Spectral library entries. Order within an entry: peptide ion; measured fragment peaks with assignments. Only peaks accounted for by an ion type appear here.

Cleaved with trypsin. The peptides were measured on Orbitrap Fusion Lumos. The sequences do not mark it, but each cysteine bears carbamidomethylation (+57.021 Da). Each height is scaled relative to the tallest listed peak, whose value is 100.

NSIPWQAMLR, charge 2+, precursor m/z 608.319
  159.09=1 (imm(W))
  174.09=6 (a2)
  175.12=4 (y1)
  184.07=5 (b2-H2O)
  202.08=12 (b2)
  256.14=3 (internal PW-CO)
  284.14=4 (internal PW)
  288.20=1 (y2)
  297.16=12 (b3-H2O)
  298.14=3 (b3-NH3)
  315.17=11 (b3)
  412.20=3 (internal PWQ)
  419.24=1 (y3)
  451.24=11 (y7^2)
  483.24=2 (internal PWQA)
  490.28=4 (y4)
  601.31=1 (y5-NH3)
  614.28=2 (internal PWQAM)
  618.34=10 (y5)
  727.36=1 (internal PWQAML)
  804.42=10 (y6)
  884.45=3 (y7-NH3)
  901.47=100 (y7)
  1014.56=3 (y8)
Certainty: confident, 99%

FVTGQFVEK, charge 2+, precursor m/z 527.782
  101.07=10 (imm(Q))
  102.05=8 (imm(E))
  120.08=93 (imm(F))
  129.10=35 (y1-H2O)
  130.09=10 (y1-NH3)
  147.11=27 (y1)
  219.15=100 (a2)
  247.14=19 (b2)
  258.15=9 (y2-H2O)
  276.16=8 (y2)
  287.14=13 (internal TGQ)
  375.22=13 (y3)
  434.20=14 (internal TGQF)
  522.29=11 (y4)
  533.27=9 (b5)
  650.35=6 (y5)
  707.37=21 (y6)
  790.41=6 (y7-H2O)
  808.42=99 (y7)
  907.49=10 (y8)
Certainty: confident, 99%

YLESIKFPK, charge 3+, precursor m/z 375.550
  120.08=17 (imm(F))
  129.10=35 (y1-H2O)
  130.09=8 (y1-NH3)
  136.08=100 (imm(Y))
  147.11=17 (y1)
  173.13=8 (internal SI-CO)
  199.07=2 (internal ES-H2O)
  201.12=6 (internal SI)
  215.14=18 (internal LE-CO)
  217.08=2 (internal ES)
  217.13=2 (internal FP-CO)
  226.16=6 (y2-H2O)
  242.19=3 (internal IK)
  243.13=7 (internal LE)
  244.17=22 (y2)
  245.13=3 (internal FP)
  249.16=13 (a2)
  276.17=2 (internal KF)
  277.16=4 (b2)
  312.16=3 (internal LES-H2O)
  329.22=2 (internal SIK)
  330.17=3 (internal LES)
  360.23=2 (y6^2)
  389.25=2 (internal IKF)
  391.23=13 (y3)
  415.74=7 (y7-H2O^2)
  476.29=11 (internal SIKF)
  519.33=7 (y4)
  632.41=2 (y5)
  719.44=9 (y6)
  848.49=4 (y7)
Certainty: confident, 99%

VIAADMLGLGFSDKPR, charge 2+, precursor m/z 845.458
  175.12=70 (y1)
  185.16=59 (a2)
  213.16=55 (b2)
  258.11=19 (internal AAD)
  284.20=22 (b3)
  400.27=28 (y3)
  806.41=42 (y7)
  976.51=100 (y9)
  1220.64=36 (y11)
  1335.67=26 (y12)
  1477.74=58 (y14)
Certainty: confident, 99%

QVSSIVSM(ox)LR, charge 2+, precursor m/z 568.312
  173.13=18 (internal SI-CO)
  175.12=26 (y1)
  183.11=46 (internal SI-H2O)
  187.11=5 (internal VS)
  200.14=67 (a2)
  201.12=18 (internal SI)
  210.12=23 (b2-H2O)
  211.11=13 (b2-NH3)
  228.13=19 (b2)
  288.20=9 (y2)
  297.16=8 (b3-H2O)
  298.14=10 (b3-NH3)
  315.17=5 (b3)
  384.19=5 (b4-H2O)
  385.17=6 (b4-NH3)
  435.24=6 (y3)
  458.27=18 (y4-CH4SO)
  522.27=40 (y4)
  557.34=40 (y5-CH4SO)
  559.31=47 (precursor-H2O^2)
  621.34=70 (y5)
  670.43=14 (y6-CH4SO)
  734.42=17 (y6)
  757.46=19 (y7-CH4SO)
  821.46=20 (y7)
  844.49=100 (y8-CH4SO)
  908.49=89 (y8)
  1007.55=6 (y9)
Certainty: confident, 99%

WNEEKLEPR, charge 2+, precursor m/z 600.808
  159.09=55 (imm(W))
  175.12=40 (y1)
  255.15=9 (y2-NH3)
  272.17=100 (y2)
  284.10=21 (b2-NH3)
  301.13=13 (b2)
  401.21=18 (y3)
  441.74=10 (y7-H2O^2)
  507.76=15 (y8^2)
  514.30=20 (y4)
  592.29=26 (precursor-NH3^2)
  642.39=14 (y5)
  771.43=26 (y6)
  782.38=12 (b6-H2O)
  900.48=33 (y7)
  929.44=13 (b7)
  997.50=10 (y8-NH3)
  1014.52=21 (y8)
Certainty: fairly confident, 90%